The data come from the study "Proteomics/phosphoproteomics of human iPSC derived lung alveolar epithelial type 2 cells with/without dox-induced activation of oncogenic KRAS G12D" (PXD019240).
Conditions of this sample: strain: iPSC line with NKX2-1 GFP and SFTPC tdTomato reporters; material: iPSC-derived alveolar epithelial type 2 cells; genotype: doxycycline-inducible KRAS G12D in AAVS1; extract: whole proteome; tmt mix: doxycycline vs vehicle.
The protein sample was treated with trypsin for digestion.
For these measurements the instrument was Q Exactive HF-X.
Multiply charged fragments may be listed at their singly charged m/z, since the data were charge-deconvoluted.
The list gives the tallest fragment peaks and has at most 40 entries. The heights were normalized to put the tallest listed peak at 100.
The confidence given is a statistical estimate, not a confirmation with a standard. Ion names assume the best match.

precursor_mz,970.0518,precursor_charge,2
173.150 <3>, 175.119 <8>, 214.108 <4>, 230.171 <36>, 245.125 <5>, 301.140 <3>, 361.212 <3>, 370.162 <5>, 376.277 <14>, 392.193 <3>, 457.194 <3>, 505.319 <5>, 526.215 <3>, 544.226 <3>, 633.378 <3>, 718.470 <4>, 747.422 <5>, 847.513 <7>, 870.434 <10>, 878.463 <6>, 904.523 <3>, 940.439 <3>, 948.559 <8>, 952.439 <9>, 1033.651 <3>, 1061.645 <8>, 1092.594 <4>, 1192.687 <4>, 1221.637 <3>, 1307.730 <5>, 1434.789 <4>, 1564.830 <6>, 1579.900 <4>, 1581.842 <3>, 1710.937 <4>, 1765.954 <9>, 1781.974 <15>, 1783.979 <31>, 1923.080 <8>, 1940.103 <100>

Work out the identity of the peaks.
230.171: tag ion, 361.212: b1, 376.277: y1, 505.319: y2, 633.378: y3, 718.470: b2, 747.422: y4, 847.513: b3, 878.463: y5, 948.559: b4, 1033.651: a5, 1061.645: b5, 1092.594: y7, 1192.687: b6, 1221.637: y8, 1434.789: b8

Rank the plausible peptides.
[TMT6plex]-MK[TMT6plex]ETIMNQEK[TMT6plex] (confidence 0.99)

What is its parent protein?
Transcription factor BTF3 (BTF3, P20290), residues 45 to 54.

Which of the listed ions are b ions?
b1, b2, b3, b4, b5, b6 and b8.

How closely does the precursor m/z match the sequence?
Error in ppm: +0.2 (calculated m/z 970.0516).